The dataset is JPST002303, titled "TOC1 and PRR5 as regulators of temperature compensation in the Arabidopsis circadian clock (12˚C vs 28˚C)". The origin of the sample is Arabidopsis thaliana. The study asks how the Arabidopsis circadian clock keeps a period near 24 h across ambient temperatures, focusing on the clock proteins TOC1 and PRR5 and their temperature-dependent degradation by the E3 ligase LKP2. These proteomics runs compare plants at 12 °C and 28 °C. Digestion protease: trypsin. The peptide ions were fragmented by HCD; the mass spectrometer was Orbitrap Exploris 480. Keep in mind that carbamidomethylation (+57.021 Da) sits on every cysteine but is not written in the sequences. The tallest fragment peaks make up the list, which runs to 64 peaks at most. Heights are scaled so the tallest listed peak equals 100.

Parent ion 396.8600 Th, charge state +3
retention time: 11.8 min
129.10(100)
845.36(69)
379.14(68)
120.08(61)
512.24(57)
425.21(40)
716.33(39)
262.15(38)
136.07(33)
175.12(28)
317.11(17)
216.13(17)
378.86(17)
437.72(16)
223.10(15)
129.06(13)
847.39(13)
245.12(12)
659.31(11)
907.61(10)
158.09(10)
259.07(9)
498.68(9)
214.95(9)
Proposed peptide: AGSKEGFSYSR - confident
Formula: C51H77N15O18
Intensity explained: 60%
Bond coverage: 8 of 10
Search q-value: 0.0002
Source protein: Protein THYLAKOID FORMATION 1, chloroplastic (THF1, Q9SKT0)
Position in protein: 191-201
Protein's organism: Arabidopsis thaliana
Measured neutral mass: 1187.558 Da
Peak assignments:
  120.08 imm. F
  129.06 b2
  136.07 imm. Y
  158.09 y1-NH3
  175.12 y1
  216.13 int. SK
  245.12 y2-NH3
  262.15 y2
  425.21 y3
  512.24 y4
  659.31 y5
  716.33 y6
  845.36 y7